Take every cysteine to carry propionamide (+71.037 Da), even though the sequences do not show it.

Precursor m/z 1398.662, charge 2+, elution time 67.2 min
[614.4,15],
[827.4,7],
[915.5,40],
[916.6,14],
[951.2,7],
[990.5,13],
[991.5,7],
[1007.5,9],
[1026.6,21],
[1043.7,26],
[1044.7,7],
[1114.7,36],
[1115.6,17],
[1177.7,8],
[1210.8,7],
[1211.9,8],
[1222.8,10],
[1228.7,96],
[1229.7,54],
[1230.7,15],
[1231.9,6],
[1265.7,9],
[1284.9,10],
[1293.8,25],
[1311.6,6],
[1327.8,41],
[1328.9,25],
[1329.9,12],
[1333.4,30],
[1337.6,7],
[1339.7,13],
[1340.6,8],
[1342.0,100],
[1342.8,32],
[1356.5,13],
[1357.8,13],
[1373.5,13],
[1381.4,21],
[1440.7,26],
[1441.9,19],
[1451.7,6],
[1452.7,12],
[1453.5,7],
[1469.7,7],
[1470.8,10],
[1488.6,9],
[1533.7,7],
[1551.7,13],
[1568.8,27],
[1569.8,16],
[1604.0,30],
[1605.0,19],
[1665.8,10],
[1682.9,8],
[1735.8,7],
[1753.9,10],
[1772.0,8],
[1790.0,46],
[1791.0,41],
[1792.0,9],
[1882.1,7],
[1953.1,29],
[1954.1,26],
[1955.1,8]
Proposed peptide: NPGNGDAAFYGEYLVNAQGEDVVAGIR
Confidence: fairly high
Lower-ranked matches: none in contention
Explained intensity: 77% | Backbone bonds with an ion: 11 of 26 | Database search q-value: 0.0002 | Order not fixed by the main ion series: P2-F9, G11-E12, G19-D21, V22-R27
What each peak is: 614.4 y6 | 915.5 y9 | 1043.7 y10 | 1114.7 y11 | 1228.7 y12 | 1327.8 y13 | 1440.7 y14 | 1604.0 y15 | 1790.0 y17 | 1953.1 y18 | 1342.0 y26++ | 1007.5 b10 | 1356.5 b13 | 1469.7 b14 | 1568.8 b15 | 1682.9 b16 | 1753.9 b17 | 1882.1 b18 | 1026.6 y10-NH3 | 1210.8 y12-H2O | 1772.0 y17-H2O | 827.4 b9-NH3 | 990.5 b10-NH3 | 1339.7 b13-NH3 | 1451.7 b14-H2O | 1452.7 b14-NH3 | 1551.7 b15-NH3 | 1665.8 b16-NH3 | 1735.8 b17-H2O | 916.6 y9 isotope | 991.5 b10-NH3 isotope | 1044.7 y10 isotope | 1115.6 y11 isotope | 1229.7 y12 isotope | 1328.9 y13 isotope | 1340.6 b13-NH3 isotope | 1441.9 y14 isotope | 1453.5 b14-NH3 isotope | 1569.8 b15 isotope | 1605.0 y15 isotope | 1791.0 y17 isotope | 1954.1 y18 isotope

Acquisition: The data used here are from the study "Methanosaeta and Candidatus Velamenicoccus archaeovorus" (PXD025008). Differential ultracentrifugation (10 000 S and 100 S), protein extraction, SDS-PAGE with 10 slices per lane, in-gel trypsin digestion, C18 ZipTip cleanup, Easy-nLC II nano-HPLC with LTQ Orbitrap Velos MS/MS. Conditions of this sample: run type: fraction series; organism: Methanosaeta and Candidatus Velamenicoccus archaeovorus (enrichment culture); material: cells; medium: methanogenic medium with limonene as carbon source; extract: 10 000 S pellet (10kS cells); fraction: gel slice 02. Protease: trypsin. Peptides were fragmented with CID and the spectra were recorded on LTQ Orbitrap Velos. The fragment scans are low resolution (about ±0.5 m/z).